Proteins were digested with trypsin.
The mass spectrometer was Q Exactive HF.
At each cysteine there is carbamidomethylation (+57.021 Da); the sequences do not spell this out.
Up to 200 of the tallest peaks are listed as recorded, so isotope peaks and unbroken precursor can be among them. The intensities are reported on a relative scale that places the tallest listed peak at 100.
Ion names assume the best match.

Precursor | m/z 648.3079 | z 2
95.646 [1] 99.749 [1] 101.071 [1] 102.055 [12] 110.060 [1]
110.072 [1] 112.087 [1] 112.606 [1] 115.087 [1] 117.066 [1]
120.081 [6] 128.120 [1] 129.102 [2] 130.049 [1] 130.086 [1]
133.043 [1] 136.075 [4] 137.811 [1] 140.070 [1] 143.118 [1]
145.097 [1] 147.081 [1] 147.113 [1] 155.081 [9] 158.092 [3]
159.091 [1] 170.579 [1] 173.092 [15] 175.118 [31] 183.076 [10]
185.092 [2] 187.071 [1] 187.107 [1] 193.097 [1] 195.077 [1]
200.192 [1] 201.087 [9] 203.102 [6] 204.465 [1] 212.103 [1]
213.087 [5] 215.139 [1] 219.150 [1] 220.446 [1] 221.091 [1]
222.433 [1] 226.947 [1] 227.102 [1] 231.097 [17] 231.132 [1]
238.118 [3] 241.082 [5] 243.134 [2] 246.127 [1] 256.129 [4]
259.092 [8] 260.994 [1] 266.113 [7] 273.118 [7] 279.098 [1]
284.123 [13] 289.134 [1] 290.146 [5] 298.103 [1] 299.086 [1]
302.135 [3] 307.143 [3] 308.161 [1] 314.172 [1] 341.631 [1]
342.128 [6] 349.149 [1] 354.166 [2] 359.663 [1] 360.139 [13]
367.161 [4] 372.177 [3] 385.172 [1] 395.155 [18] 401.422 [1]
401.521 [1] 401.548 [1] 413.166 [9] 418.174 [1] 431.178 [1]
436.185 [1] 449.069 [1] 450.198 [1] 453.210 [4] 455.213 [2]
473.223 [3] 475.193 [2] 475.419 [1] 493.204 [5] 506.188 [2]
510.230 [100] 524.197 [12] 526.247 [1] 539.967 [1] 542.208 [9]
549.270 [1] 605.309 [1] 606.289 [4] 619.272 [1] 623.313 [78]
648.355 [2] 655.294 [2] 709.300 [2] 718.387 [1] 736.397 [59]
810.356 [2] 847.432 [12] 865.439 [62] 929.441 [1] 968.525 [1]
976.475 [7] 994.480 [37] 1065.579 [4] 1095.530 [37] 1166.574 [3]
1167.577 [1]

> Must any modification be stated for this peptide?
No modifications to list.

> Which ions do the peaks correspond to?
175.118 [y1 +R] | 290.146 [y2 +D] | 453.210 [y3 +Y] | 510.230 [y4 +G] | 623.313 [y5 +I] | 736.397 [y6 +L] | 865.439 [y7 +E] | 994.480 [y8 +E] | 1095.530 [y9 +T] | 1166.574 [y10 +A] | 201.087 [b2 +EA] | 302.135 [b3 +T] | 431.178 [b4 +E] | 158.092 [y1-NH3] | 273.118 [y2-NH3] | 436.185 [y3-NH3] | 493.204 [y4-NH3] | 605.309 [y5-H2O] | 606.289 [y5-NH3] | 718.387 [y6-H2O] | 847.432 [y7-H2O] | 976.475 [y8-H2O] | 183.076 [b2-H2O] | 284.123 [b3-H2O] | 413.166 [b4-H2O] | 542.208 [b5-H2O] | 655.294 [b6-H2O] | 102.055 [a1] | 173.092 [a2] | 193.097 [internal GY-CO] | 203.102 [internal TE-CO] | 213.087 [internal TE-H2O] | 215.139 [internal EL-CO] | 221.091 [internal GY] | 231.097 [internal TE] | 241.082 [internal EE-H2O] | 243.134 [internal EL] | 259.092 [internal EE] | 279.098 [internal YD] | 342.128 [internal TEE-H2O] | 354.166 [internal EEL-H2O] | 360.139 [internal TEE] | 372.177 [internal EEL] | 473.223 [internal TEEL] | 112.087 [Imm-R-NH3] | 136.075 [Imm-Y] | 1167.577 [y10 13C]

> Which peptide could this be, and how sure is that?
EATEELIGYDR - high, 99%

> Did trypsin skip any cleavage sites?
None were missed.

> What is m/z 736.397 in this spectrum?
m/z 736.397, ion y6, the last 6 residues (LIGYDR), charge 1+.

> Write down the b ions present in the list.
b2, b3 and b4.

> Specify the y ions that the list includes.
y1, y2, y3, y4, y5, y6, y7, y8, y9 and y10.